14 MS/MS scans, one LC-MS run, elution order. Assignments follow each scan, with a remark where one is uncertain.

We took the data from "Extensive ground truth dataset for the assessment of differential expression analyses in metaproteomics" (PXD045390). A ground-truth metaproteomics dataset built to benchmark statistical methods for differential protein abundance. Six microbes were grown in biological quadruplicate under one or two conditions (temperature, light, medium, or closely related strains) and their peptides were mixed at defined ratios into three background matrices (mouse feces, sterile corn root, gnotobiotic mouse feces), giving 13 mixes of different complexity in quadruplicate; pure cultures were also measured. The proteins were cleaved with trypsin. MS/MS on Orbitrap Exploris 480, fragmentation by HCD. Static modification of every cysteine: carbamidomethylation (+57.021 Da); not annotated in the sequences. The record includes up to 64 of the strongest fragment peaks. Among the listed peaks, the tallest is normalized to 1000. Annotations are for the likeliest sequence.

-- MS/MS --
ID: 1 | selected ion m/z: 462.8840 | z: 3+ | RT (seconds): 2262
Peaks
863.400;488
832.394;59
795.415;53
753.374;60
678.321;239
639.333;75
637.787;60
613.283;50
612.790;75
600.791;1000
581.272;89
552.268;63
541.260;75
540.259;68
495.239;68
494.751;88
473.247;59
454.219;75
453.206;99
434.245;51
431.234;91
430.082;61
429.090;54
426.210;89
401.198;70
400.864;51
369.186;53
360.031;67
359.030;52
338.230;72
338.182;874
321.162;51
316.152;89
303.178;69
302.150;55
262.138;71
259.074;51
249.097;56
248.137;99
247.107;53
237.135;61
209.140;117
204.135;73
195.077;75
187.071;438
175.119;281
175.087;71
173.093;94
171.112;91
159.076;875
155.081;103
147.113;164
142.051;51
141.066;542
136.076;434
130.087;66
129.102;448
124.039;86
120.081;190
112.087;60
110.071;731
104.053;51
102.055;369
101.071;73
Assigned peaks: 175.12 [y1] | 338.18 [y2] | 453.21 [y3] | 581.27 [y4] | 678.32 [y5] | 832.39 [y7] | 494.75 [y8 2+] | 552.27 [y9 2+] | 600.79 [y10 2+] | 400.86 [y10 3+] | 187.07 [b2] | 159.08 [a2] | 155.08 [int. GP] | 369.19 [int. PDR] | 426.21 [int. PDRG] | 101.07 [imm(Q)] | 102.06 [imm(E)] | 112.09 [imm(R-NH3)] | 136.08 [imm(Y)] | 401.20 [y10 3+ 13C]
Peptide: GEPDRGPPQDYR
Match confidence: almost certain
Precursor mass error: -1.6 ppm
Bonds covered: 9 of 11
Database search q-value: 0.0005

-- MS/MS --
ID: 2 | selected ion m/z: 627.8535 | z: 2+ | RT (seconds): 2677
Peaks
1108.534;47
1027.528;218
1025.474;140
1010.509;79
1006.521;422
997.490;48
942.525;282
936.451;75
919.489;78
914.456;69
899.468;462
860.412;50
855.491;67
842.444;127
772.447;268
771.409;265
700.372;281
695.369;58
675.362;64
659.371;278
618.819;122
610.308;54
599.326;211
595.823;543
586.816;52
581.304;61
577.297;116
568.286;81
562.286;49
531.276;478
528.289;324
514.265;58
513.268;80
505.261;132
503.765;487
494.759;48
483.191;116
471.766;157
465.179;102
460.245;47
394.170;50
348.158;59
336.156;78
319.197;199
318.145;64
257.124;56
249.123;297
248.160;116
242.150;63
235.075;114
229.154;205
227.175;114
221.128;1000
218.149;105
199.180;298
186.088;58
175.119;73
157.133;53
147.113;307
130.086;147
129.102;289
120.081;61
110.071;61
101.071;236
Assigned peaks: 175.12 [y1] | 528.29 [y4] | 599.33 [y5] | 700.37 [y6] | 771.41 [y7] | 842.44 [y8] | 899.47 [y9] | 1027.53 [y10] | 514.27 [y10 2+] | 227.18 [b2] | 1010.51 [y10-NH3] | 505.26 [y10-H2O 2+] | 199.18 [a2] | 257.12 [int. QGA] | 101.07 [imm(Q)]
Peptide: LIQGAATAPQQR via the M+1 peak
Match confidence: almost certain
Bonds covered: 8 of 11
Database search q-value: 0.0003

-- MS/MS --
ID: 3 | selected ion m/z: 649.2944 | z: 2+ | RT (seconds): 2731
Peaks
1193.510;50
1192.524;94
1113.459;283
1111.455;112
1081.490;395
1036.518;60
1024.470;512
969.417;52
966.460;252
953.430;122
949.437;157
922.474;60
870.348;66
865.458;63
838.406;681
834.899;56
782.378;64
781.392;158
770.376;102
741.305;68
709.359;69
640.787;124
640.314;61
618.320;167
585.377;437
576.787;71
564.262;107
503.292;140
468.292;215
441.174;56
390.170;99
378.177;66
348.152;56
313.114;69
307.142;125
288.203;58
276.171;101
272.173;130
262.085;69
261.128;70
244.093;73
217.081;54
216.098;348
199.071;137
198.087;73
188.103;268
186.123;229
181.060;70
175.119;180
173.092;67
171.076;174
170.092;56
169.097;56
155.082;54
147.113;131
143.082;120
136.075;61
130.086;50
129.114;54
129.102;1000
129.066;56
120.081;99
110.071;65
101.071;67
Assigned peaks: 175.12 [y1] | 288.20 [y2] | 503.29 [y4] | 618.32 [y5] | 838.41 [y7] | 966.46 [y8] | 1081.49 [y9] | 216.10 [b2] | 949.44 [y8-NH3] | 198.09 [b2-H2O] | 199.07 [b2-NH3] | 313.11 [b3-H2O] | 441.17 [b4-H2O] | 188.10 [a2] | 101.07 [imm(Q)] | 129.11 [imm(R)] | 136.08 [imm(Y)]
Peptide: NTDQGYDNTLR via the M+1 peak
Match confidence: almost certain
Bonds covered: 7 of 10
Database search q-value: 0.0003

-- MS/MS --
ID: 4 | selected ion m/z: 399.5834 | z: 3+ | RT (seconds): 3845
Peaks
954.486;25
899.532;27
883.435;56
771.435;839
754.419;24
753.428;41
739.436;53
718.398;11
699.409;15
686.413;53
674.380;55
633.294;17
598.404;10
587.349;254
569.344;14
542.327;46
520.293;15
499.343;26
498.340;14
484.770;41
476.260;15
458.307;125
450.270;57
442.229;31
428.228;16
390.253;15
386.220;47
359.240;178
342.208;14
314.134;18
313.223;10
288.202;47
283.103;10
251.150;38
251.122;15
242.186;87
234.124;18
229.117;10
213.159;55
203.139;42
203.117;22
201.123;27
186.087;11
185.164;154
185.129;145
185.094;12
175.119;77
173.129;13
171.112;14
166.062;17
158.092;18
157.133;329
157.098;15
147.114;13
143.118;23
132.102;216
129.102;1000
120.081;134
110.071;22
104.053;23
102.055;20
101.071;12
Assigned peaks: 175.12 [y1] | 288.20 [y2] | 359.24 [y3] | 458.31 [y4] | 587.35 [y5] | 674.38 [y6] | 771.44 [y7] | 386.22 [y7 2+] | 899.53 [y8] | 450.27 [y8 2+] | 542.33 [y10 2+] | 185.13 [b2] | 739.44 [b7] | 158.09 [y1-NH3] | 569.34 [y5-H2O] | 753.43 [y7-H2O] | 157.13 [a2] | 143.12 [int. VA-CO] | 171.11 [int. VA] | 201.12 [int. EV-CO] | 229.12 [int. EV] | 242.19 [int. LK] | 313.22 [int. ALK] | 314.13 [int. PSE] | 442.23 [int. KPSE] | 102.06 [imm(E)]
Peptide: LALKPSEVALR
Match confidence: almost certain
Precursor mass error: -0.4 ppm
Bonds covered: 10 of 10
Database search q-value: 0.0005

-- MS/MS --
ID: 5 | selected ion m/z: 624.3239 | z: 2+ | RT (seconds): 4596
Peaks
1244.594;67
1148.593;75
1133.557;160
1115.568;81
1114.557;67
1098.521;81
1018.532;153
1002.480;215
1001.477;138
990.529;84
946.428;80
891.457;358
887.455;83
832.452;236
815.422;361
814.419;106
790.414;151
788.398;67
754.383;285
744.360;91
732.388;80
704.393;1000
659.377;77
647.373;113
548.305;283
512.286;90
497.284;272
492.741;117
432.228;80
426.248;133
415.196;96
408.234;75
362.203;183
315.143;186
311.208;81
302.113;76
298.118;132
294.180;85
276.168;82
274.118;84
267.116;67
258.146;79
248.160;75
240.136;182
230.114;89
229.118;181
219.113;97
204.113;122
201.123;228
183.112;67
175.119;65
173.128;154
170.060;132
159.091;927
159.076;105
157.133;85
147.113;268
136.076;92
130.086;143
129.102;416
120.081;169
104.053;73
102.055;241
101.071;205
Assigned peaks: 147.11 [y1] | 248.16 [y2] | 362.20 [y3] | 548.31 [y5] | 647.37 [y6] | 704.39 [y7] | 832.45 [y8] | 1018.53 [y9] | 1133.56 [y10] | 229.12 [b2] | 415.20 [b3] | 129.10 [y1-H2O] | 130.09 [y1-NH3] | 815.42 [y8-NH3] | 201.12 [a2] | 274.12 [int. DW-CO] | 302.11 [int. DW] | 315.14 [int. WQ] | 101.07 [imm(Q)] | 159.09 [imm(W)]
Peptide: IDWQGVSVNTK via the M+1 peak
Match confidence: almost certain
Bonds covered: 9 of 10
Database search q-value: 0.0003

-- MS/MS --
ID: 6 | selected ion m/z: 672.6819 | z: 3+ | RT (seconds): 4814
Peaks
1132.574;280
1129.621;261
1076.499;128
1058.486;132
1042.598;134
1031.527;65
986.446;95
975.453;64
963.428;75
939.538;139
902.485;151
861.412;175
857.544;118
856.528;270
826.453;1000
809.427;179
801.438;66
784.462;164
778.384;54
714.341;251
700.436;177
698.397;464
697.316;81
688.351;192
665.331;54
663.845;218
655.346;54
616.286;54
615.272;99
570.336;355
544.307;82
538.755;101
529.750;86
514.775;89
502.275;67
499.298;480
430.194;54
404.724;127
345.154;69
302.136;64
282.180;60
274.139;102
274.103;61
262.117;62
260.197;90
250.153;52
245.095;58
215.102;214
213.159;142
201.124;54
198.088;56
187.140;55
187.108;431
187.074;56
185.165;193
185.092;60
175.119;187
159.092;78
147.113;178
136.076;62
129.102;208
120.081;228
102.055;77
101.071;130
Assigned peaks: 175.12 [y1] | 499.30 [y4] | 250.15 [y4 2+] | 570.34 [y5] | 698.40 [y6] | 826.45 [y7] | 939.54 [y8] | 187.07 [b2] | 430.19 [b4] | 615.27 [b6] | 714.34 [b7] | 861.41 [b8] | 975.45 [b9] | 1076.50 [b10] | 538.76 [b10 2+] | 809.43 [y7-NH3] | 697.32 [b7-NH3] | 1058.49 [b10-H2O] | 529.75 [b10-H2O 2+] | 262.12 [int. FN] | 101.07 [imm(Q)] | 120.08 [imm(F)]
Peptide: ADKDNAVFNTIQQAPNLR via the M+1 peak
Match confidence: almost certain
Bonds covered: 12 of 17
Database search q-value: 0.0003

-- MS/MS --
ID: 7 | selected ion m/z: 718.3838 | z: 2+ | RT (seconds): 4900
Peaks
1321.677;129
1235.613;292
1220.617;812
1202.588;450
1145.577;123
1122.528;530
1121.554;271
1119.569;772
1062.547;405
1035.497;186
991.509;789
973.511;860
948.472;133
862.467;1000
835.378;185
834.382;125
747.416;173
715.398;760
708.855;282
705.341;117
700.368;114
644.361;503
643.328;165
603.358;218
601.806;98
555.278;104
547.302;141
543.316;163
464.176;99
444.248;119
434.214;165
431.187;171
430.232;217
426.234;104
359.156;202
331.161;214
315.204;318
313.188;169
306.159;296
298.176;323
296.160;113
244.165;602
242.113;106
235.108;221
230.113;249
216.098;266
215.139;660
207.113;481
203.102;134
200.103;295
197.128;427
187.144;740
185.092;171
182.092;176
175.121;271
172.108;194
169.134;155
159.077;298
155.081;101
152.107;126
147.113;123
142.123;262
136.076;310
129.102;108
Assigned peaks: 147.11 [y1] | 244.17 [y2] | 315.20 [y3] | 430.23 [y4] | 543.32 [y5] | 644.36 [y6] | 715.40 [y7] | 862.47 [y8] | 991.51 [y9] | 1062.55 [y10] | 1119.57 [y11] | 1220.62 [y12] | 1321.68 [y13] | 215.14 [b2] | 444.25 [b5] | 129.10 [y1-H2O] | 601.81 [y12-H2O 2+] | 197.13 [b2-H2O] | 298.18 [b3-H2O] | 426.23 [b5-H2O] | 555.28 [b6-H2O] | 187.14 [a2] | 159.08 [int. TG] | 185.09 [int. TT-H2O] | 203.10 [int. TT] | 230.11 [int. TGA] | 331.16 [int. TTGA] | 359.16 [int. TGAE]
Peptide: LTTGAEFATLDAPK via the M+1 peak
Match confidence: almost certain
Bonds covered: 13 of 13
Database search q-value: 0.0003

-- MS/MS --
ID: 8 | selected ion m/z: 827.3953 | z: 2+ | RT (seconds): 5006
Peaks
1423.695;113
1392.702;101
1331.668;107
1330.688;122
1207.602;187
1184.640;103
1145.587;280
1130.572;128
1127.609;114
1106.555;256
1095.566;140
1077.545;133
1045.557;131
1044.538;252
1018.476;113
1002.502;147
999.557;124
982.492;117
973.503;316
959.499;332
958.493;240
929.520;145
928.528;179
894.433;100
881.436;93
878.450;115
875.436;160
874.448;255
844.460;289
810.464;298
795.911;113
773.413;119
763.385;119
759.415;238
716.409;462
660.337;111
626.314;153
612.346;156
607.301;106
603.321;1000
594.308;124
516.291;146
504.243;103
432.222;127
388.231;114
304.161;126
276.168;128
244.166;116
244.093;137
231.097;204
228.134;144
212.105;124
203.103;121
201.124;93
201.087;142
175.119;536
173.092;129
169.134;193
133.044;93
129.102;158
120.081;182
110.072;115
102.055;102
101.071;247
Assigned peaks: 175.12 [y1] | 432.22 [y4] | 660.34 [y6] | 773.41 [y7] | 958.49 [y9] | 231.10 [b2] | 203.10 [a2] | 101.07 [imm(Q)] | 102.06 [imm(E)] | 120.08 [imm(F)] | 959.50 [y9 13C]
Peptide: TETDTFGQIEVAADR via the M+1 peak
Match confidence: highly likely
Bonds covered: 6 of 14
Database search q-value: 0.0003

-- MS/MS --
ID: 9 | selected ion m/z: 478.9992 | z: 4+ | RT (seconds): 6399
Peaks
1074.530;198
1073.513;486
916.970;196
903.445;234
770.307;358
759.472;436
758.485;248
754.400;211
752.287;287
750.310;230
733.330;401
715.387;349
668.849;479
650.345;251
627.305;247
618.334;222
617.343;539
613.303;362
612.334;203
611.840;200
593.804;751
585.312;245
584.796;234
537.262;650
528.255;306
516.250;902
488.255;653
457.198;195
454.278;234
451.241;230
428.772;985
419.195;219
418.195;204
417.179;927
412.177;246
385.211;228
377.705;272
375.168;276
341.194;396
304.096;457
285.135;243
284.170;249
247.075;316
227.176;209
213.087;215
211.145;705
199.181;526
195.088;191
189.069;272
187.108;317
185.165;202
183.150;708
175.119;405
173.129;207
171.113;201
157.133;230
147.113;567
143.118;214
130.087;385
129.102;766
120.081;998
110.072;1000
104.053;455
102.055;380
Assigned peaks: 147.11 [y1] | 284.17 [y2] | 341.19 [y3] | 454.28 [y4] | 617.34 [y5] | 754.40 [y6] | 377.71 [y6 2+] | 451.24 [y7 2+] | 1073.51 [y9] | 537.26 [y9 2+] | 593.80 [y10 2+] | 650.35 [y11 2+] | 171.11 [b2] | 417.18 [b4] | 516.25 [b5] | 613.30 [b6] | 129.10 [y1-H2O] | 130.09 [y1-NH3] | 528.26 [y9-H2O 2+] | 584.80 [y10-H2O 2+] | 143.12 [a2] | 488.26 [a5] | 183.15 [int. PL-CO] | 189.07 [int. GM] | 195.09 [int. GH] | 199.18 [int. LI-CO] | 211.15 [int. PL] | 227.18 [int. LI] | 247.08 [int. MD] | 285.14 [int. FH] | 304.10 [int. GMD] | 104.05 [imm(M)] | 110.07 [imm(H)] | 120.08 [imm(F)]
Peptide: LGMDVPLIGDFHYIGHK via the M+1 peak
Match confidence: almost certain
Bonds covered: 13 of 16
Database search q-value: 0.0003

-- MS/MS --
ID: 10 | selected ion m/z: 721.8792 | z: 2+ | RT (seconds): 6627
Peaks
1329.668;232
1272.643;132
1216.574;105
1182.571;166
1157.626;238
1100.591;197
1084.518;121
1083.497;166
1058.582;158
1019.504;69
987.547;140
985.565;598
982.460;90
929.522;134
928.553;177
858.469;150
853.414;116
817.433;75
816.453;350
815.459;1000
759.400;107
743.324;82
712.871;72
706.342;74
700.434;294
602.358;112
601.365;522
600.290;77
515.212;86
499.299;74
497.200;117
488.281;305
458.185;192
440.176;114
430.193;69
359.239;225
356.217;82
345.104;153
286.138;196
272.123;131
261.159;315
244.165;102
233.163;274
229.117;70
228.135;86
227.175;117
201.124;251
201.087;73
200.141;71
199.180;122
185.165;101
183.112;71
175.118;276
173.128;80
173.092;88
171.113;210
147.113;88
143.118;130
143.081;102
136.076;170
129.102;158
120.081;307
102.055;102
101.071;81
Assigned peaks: 175.12 [y1] | 359.24 [y3] | 488.28 [y4] | 601.37 [y5] | 700.43 [y6] | 815.46 [y7] | 928.55 [y8] | 985.57 [y9] | 1100.59 [y10] | 1157.63 [y11] | 1272.64 [y12] | 1329.67 [y13] | 171.11 [b2] | 286.14 [b3] | 458.19 [b5] | 515.21 [b6] | 743.32 [b8] | 1084.52 [b11] | 440.18 [b5-H2O] | 497.20 [b6-H2O] | 143.12 [a2] | 430.19 [a5] | 712.87 [prec-H2O 2+] | 173.09 [int. EA-CO] | 201.09 [int. EA] | 201.12 [int. LD-CO] | 229.12 [int. LD] | 345.10 [int. GDGN[+0.9840]] | 102.06 [imm(E)]
Peptide: LGDGN[+0.9840]GLDVIEAIR
Match confidence: almost certain
Precursor mass error: +1.8 ppm
Bonds covered: 12 of 13
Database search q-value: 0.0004

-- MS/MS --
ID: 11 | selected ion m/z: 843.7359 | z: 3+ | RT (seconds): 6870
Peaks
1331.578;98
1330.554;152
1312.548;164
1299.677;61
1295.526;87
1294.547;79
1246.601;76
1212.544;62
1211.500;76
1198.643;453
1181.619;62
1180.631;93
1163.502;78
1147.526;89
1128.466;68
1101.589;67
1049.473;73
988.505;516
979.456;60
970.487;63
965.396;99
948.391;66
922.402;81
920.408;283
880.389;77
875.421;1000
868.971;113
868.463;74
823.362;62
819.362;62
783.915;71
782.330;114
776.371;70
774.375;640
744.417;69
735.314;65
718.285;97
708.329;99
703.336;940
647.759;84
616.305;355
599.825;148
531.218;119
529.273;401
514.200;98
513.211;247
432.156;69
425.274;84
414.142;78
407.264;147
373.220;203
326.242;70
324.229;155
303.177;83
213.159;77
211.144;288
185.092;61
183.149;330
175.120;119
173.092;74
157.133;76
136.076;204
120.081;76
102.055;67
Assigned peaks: 175.12 [y1] | 303.18 [y3] | 529.27 [y5] | 616.31 [y6] | 703.34 [y7] | 774.38 [y8] | 875.42 [y9] | 988.51 [y10] | 1101.59 [y11] | 1198.64 [y12] | 599.83 [y12 2+] | 432.16 [b4] | 531.22 [b5] | 735.31 [b7] | 965.40 [b9] | 1128.47 [b10] | 1330.55 [b12] | 970.49 [y10-H2O] | 1180.63 [y12-H2O] | 1181.62 [y12-NH3] | 414.14 [b4-H2O] | 513.21 [b5-H2O] | 514.20 [b5-NH3] | 718.29 [b7-NH3] | 1211.50 [b11-H2O] | 1312.55 [b12-H2O] | 102.06 [a1] | 173.09 [int. TA] | 183.15 [int. PI-CO] | 185.09 [int. SP] | 211.14 [int. PI] | 324.23 [int. PIL] | 425.27 [int. TPIL] | 120.08 [imm(F)] | 136.08 [imm(Y)]
Peptide: EMGNVGFTEYTTPILTASSPEGAR via the M+1 peak
Match confidence: almost certain
Bonds covered: 15 of 23
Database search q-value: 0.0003

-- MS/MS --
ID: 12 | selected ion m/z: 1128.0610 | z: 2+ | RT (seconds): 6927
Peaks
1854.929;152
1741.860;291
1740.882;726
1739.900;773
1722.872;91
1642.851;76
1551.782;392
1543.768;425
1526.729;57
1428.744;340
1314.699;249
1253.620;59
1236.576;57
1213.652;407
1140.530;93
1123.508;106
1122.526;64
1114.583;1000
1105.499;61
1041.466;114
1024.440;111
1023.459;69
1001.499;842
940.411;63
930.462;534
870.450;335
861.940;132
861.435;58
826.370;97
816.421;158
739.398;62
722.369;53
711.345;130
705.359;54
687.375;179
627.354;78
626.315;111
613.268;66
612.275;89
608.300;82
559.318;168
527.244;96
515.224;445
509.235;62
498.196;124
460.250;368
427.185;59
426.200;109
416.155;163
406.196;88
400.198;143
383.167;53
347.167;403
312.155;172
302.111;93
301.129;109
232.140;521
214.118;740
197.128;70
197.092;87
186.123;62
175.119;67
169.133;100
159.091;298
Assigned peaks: 175.12 [y1] | 232.14 [y2] | 347.17 [y3] | 460.25 [y4] | 559.32 [y5] | 687.38 [y6] | 816.42 [y7] | 930.46 [y8] | 1001.50 [y9] | 1114.58 [y10] | 1213.65 [y11] | 1314.70 [y12] | 1428.74 [y13] | 1543.77 [y14] | 1739.90 [y16] | 870.45 [y16 2+] | 1854.93 [y17] | 214.12 [b2] | 400.20 [b3] | 515.22 [b4] | 612.28 [b5] | 711.35 [b6] | 826.37 [b7] | 940.41 [b8] | 1041.47 [b9] | 1140.53 [b10] | 1253.62 [b11] | 1526.73 [y14-NH3] | 1722.87 [y16-NH3] | 861.44 [y16-H2O 2+] | 861.94 [y16-NH3 2+] | 197.09 [b2-NH3] | 383.17 [b3-NH3] | 498.20 [b4-NH3] | 1023.46 [b9-H2O] | 1024.44 [b9-NH3] | 1122.53 [b10-H2O] | 1123.51 [b10-NH3] | 1236.58 [b11-NH3] | 186.12 [a2] | 169.13 [int. PV-CO] | 197.13 [int. PV] | 301.13 [int. NW] | 302.11 [int. WD] | 312.16 [int. DPV] | 416.16 [int. NWD] | 426.20 [int. PVDN] | 527.24 [int. PVDNT] | 626.32 [int. PVDNTV] | 159.09 [imm(W)]
Peptide: VNWDPVDNTVLANEQVIDGR via the M+1 peak
Match confidence: almost certain
Bonds covered: 18 of 19
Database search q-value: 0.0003

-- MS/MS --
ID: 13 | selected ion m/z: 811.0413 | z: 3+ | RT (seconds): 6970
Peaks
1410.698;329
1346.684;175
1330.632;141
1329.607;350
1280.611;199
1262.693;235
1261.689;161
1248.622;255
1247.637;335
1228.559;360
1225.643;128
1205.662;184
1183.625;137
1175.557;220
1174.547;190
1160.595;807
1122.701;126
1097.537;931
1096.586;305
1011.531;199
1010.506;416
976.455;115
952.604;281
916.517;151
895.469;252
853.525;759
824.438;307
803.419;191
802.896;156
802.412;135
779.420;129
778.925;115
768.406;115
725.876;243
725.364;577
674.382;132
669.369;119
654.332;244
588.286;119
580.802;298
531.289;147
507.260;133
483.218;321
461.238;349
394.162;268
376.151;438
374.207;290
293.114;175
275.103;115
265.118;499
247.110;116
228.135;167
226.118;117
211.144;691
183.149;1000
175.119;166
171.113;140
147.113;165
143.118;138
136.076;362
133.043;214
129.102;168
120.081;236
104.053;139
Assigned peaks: 147.11 [y1] | 531.29 [y5] | 976.46 [y9] | 1174.55 [y11] | 129.10 [y1-H2O] | 120.08 [imm(F)] | 133.04 [imm(C(cam))] | 1175.56 [y11 13C]
Peptide: LFSFNNPFGACPTCDGLGAQQK via the M+2 peak
Match confidence: about even

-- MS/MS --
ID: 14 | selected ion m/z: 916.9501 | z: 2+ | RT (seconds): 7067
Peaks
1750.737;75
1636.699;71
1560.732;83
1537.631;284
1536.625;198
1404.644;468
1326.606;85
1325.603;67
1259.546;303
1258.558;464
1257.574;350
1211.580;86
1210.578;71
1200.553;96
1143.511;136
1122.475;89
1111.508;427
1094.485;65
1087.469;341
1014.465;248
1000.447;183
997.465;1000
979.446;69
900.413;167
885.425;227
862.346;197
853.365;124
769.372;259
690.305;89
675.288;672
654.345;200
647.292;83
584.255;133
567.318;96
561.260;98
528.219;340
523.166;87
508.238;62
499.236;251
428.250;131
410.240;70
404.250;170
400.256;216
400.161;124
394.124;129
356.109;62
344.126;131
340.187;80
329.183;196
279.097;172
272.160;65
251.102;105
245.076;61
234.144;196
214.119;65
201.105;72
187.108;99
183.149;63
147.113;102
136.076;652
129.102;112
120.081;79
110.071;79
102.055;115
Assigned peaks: 147.11 [y1] | 561.26 [y5] | 690.31 [y6] | 853.37 [y7] | 1087.47 [y9] | 1200.55 [y10] | 1257.57 [y11] | 1404.64 [y12] | 1560.73 [y14] | 272.16 [b3] | 329.18 [b4] | 428.25 [b5] | 129.10 [y1-H2O] | 410.24 [b5-H2O] | 400.26 [a5] | 102.06 [imm(E)] | 120.08 [imm(F)] | 136.08 [imm(Y)]
Peptide: TGLGVFGLSFYENNADK via the M+1 peak
Match confidence: almost certain
Bonds covered: 10 of 16
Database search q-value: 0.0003